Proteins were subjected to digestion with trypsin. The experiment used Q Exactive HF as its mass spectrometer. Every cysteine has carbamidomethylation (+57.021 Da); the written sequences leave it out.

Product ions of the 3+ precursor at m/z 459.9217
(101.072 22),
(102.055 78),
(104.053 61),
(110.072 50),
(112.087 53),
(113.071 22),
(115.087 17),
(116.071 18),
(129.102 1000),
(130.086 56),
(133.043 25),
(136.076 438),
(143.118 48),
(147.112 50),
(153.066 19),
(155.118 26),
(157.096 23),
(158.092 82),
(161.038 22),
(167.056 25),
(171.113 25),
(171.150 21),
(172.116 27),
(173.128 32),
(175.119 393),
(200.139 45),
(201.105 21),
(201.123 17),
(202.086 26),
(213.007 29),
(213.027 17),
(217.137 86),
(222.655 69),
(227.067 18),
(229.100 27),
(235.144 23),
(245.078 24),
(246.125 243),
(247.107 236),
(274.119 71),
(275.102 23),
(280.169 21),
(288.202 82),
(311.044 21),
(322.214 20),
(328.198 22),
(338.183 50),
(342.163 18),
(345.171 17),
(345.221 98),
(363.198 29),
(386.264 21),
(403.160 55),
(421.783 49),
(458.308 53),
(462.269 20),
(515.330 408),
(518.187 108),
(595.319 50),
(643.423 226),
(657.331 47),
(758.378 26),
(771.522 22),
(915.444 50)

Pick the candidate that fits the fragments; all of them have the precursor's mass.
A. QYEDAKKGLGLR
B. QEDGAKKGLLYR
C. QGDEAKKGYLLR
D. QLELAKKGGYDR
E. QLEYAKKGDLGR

Candidate A, QYEDAKKGLGLR. In terms of matched b and y ions, the counts are 10 for A, 2 for B, 2 for C, 1 for D and 2 for E.

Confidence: firm, 99%
Matched peaks:
m/z 136.076: immonium Y
m/z 515.330: y5
m/z 175.119: y1
m/z 643.423: y6
m/z 518.187: b4-H2O
m/z 345.221: y3
m/z 158.092: y1-NH3
m/z 288.202: y2
m/z 102.055: immonium E
m/z 274.119: b2-H2O
m/z 403.160: b3-H2O
m/z 458.308: y4
m/z 112.087: immonium R-NH3
m/z 421.783: y8²⁺
m/z 143.118: internal-GL-CO
m/z 200.139: internal-AK
m/z 171.113: internal-GL
m/z 245.078: internal-ED
m/z 275.102: b2-NH3
m/z 328.198: y3-NH3
m/z 771.522: y7
m/z 101.072: a1
m/z 386.264: y7²⁺
m/z 322.214: y6²⁺
m/z 227.067: internal-ED-H2O